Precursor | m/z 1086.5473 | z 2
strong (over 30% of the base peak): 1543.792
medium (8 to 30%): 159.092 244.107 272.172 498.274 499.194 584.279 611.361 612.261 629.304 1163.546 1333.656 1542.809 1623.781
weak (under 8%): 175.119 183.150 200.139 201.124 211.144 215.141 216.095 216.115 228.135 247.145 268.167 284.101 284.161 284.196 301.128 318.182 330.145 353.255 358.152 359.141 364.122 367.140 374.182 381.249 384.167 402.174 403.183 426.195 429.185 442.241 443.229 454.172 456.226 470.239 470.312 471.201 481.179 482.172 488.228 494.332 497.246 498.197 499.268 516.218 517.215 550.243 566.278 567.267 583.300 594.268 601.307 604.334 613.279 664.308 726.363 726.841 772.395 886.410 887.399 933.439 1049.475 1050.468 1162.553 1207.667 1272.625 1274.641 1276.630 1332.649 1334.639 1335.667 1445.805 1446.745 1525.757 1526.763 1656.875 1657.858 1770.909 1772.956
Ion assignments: nothing assigned
Rank 1: unassigned
Measured neutral mass: 2171.080 Da

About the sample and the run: Sample source (organism): Homo sapiens. Sample conditions: material: wound fluid; clinical group: fingertip amputation wound; treatment: silicone finger cap. Proteins were proteolysed with trypsin. The mass spectrometer used for acquisition was Q Exactive HF.